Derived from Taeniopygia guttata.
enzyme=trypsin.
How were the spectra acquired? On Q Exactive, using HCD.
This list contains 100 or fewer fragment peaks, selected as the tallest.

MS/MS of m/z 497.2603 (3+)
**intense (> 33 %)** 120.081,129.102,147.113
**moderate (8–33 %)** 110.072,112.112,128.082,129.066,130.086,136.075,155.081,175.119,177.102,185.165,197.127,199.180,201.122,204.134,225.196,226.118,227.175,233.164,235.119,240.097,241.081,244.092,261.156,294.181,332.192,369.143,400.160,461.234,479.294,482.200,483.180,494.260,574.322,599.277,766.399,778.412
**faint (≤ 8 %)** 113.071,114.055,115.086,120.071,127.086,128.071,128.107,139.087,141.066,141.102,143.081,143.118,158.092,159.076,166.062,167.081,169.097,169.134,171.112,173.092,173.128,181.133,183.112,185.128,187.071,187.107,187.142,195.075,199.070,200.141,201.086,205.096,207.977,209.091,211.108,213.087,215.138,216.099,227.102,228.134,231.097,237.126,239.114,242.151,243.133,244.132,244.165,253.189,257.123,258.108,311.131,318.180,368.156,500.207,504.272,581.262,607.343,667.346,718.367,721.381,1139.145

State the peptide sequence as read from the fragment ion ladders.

The precursor has m/z 497.2603 and charge 3+, which gives a neutral mass of 1488.759 Da.

In the y series, reading runs from the C-terminus and begins at water plus a proton (19.018):
y1 147.113: +128.095 = K
y2 261.156: +114.043 = N
y3 332.192: +71.036 = A
y4 461.234: +129.042 = E
y5 574.322: +113.088 = L/I
y6 721.381: +147.059 = F
y7 778.412: +57.031 = G
Spacing between the final y ion and MH+: 711.35 = a stretch of undetermined residues

The b ladder begins at 1.007 (a proton) and is read from the N-terminus:
b2 257.123: +256.116 = a gap consistent with Q + Q
b4 500.207: +243.084 = possibly D + Q, or E + N, or G + W (order not shown)
b5 599.277: +99.070 = V

From b 599.277, y 778.412 and the neutral mass: 113.08 = L/I

Result: [256.116][243.084]VLGFLEANK, incomplete where a mass is shown. Each L may be isoleucine.

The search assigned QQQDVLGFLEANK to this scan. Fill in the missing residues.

- QQ: calculated 256.117, observed 256.116
- QD: calculated 243.086, observed 243.084
The whole peptide comes to 1488.757 Da, against 1488.759 measured.

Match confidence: 99%
Peak identities: Imm-F at 120.081 | y1-H2O+ at 129.102 | y1+ at 147.113 | y1-NH3+ at 130.086 | y7+ at 778.412 | y5+ at 574.322 | b5+ at 599.277 | y4+ at 461.234 | y2+ at 261.156 | b4-H2O+ at 482.200 | y3+ at 332.192 | b4-NH3+ at 483.180 | b2-NH3+ at 240.097 | y2-NH3+ at 244.132 | b4+ at 500.207 | b5-H2O+ at 581.262 | b2+ at 257.123 | b3-NH3+ at 368.156 | internal-LGF at 318.180 | y6+ at 721.381 | b2-H2O+ at 239.114